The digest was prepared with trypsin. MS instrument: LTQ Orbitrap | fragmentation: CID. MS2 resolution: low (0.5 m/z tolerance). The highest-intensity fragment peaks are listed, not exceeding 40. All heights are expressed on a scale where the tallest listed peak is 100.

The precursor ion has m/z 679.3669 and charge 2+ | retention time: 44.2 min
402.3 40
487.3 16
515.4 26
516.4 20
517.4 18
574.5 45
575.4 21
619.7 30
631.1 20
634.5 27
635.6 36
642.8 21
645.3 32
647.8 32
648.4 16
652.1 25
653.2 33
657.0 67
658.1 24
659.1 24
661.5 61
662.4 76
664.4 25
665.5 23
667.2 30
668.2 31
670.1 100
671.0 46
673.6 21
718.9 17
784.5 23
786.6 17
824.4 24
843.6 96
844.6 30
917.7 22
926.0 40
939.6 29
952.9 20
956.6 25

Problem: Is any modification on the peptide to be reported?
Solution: No modifications to list.

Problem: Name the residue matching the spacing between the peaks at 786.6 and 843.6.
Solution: The distance between the peaks is 57.0, which fits the residue mass of glycine (G), 57.0.

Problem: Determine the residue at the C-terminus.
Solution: Arginine [R].

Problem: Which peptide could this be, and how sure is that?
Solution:
* AAGMAIGIVGDAGVR - 0.99

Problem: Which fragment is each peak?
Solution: 517.4 is y5; 574.5 is y6; 786.6 is y8; 843.6 is y9; 515.4 is b6; 784.5 is b9; 402.3 is y4 or b5; 956.6 is y10 or b11; 575.4 is y6 13C; 844.6 is y9 13C

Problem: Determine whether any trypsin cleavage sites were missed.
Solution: None.

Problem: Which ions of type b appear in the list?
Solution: b6 and b9.

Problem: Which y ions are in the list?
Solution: y5, y6, y8 and y9.

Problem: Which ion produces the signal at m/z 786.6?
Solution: That peak, m/z 786.6, is y8: the last 8 residues (IVGDAGVR), charge 1+.